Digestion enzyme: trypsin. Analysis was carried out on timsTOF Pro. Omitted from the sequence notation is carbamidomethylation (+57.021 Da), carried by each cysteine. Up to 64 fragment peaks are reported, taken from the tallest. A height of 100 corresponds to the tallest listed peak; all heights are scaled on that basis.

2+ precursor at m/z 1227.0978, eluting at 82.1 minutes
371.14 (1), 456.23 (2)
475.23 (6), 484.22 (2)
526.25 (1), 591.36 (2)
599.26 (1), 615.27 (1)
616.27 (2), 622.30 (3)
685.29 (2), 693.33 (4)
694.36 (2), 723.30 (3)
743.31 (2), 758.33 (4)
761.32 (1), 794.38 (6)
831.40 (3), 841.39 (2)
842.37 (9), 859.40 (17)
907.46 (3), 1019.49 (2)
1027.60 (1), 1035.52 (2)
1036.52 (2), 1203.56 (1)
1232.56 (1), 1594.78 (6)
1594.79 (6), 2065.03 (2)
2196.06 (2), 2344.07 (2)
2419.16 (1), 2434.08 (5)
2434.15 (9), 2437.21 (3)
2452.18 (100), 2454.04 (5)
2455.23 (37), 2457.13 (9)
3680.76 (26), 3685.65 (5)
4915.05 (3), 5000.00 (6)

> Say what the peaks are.
  475.23 y4+
  622.30 y5+
  693.33 y6+
  794.38 y7+
  907.46 y8+
  1035.52 y9+
  1594.79 y14+
  2065.03 y19+
  2196.06 y20+
  616.27 b5+
  859.40 b8+
  1232.56 b11+
  371.14 b3-H2O+
  484.22 b4-H2O+
  685.29 b6-H2O+
  743.31 b7-NH3+
  841.39 b8-H2O+
  842.37 b8-NH3+
  831.40 a8+
  1036.52 y9+ isotope

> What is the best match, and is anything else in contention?
EQMINSGVPFESVQLTAFGQDR
Assignment confidence: very strong